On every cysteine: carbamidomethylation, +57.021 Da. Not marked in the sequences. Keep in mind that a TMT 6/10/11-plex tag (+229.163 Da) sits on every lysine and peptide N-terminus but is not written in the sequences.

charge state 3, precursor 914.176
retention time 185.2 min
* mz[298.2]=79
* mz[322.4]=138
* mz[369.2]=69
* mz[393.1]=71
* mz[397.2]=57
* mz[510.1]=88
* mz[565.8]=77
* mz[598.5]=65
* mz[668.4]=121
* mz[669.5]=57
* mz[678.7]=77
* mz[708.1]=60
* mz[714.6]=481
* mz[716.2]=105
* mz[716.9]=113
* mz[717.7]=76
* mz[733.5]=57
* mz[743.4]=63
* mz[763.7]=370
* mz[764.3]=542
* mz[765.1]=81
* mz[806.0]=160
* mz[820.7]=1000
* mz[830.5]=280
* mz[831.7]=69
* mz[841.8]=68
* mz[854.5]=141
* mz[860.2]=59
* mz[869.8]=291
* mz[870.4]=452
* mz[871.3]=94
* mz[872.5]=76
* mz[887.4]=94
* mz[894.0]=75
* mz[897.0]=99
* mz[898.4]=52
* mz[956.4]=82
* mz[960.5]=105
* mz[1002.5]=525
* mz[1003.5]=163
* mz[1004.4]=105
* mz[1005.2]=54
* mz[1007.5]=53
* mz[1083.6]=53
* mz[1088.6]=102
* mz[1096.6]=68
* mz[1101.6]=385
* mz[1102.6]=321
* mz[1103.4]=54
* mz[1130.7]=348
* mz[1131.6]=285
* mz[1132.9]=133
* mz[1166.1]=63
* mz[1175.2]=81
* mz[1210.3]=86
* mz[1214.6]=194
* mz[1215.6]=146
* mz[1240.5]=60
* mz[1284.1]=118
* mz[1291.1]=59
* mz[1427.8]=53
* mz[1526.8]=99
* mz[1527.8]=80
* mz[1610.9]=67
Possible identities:
1. DLPISVFEPEAVIVDGNPLLAFR, 99%
Mods: only the fixed ones
Theoretical neutral mass: 2739.5050 Da
Share of listed intensity explained: 66%
Bond coverage: 12 of 22
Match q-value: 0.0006
Protein match: COP9 signalosome complex subunit 6 (PAPYR_9904, A0ABQ8U741)
Protein positions: 130-152
Precursor neutral mass: 2739.506 Da
Identified fragments: 393.1: y3+, 565.8: b8++, 668.4: b4+, 669.5: b4+ iso1, 714.6: b11++, 764.3: b12++, 806.0: y15++, 820.7: b13++, 830.5: y7+, 854.5: b6+, 870.4: y16++ or b14++, 887.4: y8+, 956.4: b16++, 1002.5: y9+, 1003.5: y9+ iso1, 1083.6: y10-H2O+, 1101.6: y10+, 1102.6: y10+ iso1, 1130.7: b8+, 1131.6: b8+ iso1, 1210.3: b21++, 1214.6: y11+, 1215.6: y11+ iso1, 1284.1: b22++, 1427.8: b11+, 1526.8: b12+, 1527.8: b12+ iso1, 1610.9: y15+

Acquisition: The material is from Paratrimastix pyriformis. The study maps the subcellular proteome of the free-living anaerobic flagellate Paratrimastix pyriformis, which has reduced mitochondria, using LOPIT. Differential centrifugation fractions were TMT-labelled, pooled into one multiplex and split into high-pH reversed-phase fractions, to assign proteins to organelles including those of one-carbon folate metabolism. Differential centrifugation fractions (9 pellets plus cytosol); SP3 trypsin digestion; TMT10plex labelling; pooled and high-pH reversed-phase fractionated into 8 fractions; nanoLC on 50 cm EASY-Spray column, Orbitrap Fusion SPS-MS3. Digestion enzyme: trypsin. Tandem mass spectra were obtained on Orbitrap Fusion by means of CID fragmentation. The fragment scans are low resolution (about ±0.5 m/z).